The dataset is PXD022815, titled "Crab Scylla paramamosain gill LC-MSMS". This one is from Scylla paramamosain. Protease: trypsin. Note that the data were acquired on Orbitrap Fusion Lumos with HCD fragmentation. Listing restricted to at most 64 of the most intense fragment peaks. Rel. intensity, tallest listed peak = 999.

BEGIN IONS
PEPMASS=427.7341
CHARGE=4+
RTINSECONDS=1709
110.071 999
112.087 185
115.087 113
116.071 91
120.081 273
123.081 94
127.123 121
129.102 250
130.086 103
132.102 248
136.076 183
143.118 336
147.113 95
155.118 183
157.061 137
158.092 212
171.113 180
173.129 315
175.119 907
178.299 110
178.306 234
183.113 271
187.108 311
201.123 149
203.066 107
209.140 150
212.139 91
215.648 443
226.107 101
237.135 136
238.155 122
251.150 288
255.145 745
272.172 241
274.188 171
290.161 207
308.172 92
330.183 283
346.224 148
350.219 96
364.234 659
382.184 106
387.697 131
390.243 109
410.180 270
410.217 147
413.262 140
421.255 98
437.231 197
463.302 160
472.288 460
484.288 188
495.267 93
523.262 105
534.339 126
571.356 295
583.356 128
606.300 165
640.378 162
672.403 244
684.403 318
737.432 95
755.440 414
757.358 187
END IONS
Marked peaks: 110.071: immonium H; 112.087: immonium R-NH3; 158.092: y1-NH3; 175.119: y1; 215.648: y3++; 308.172: internal-HVA; 330.183: y5++; 346.224: b3-H2O; 350.219: internal-LHV; 364.234: b3; 387.697: y6++; 413.262: y3-NH3; 421.255: internal-LHVA; 437.231: y7++; 463.302: b4; 534.339: b5; 757.358: y6-NH3
Proposed peptide: LLHVAVSDVDNDVRR [confident, 99%]
Modified residues: none; Mass error: +0.5 ppm; Intensity explained: 35%; Source protein: 26S proteasome non-ATPase regulatory subunit 1 (O3P69_005258, A0AAW0U7H2); Protein's organism: Scylla paramamosain; Order not shown by the fragments: L1-H3, V6-D8, N11-D12, V13-R14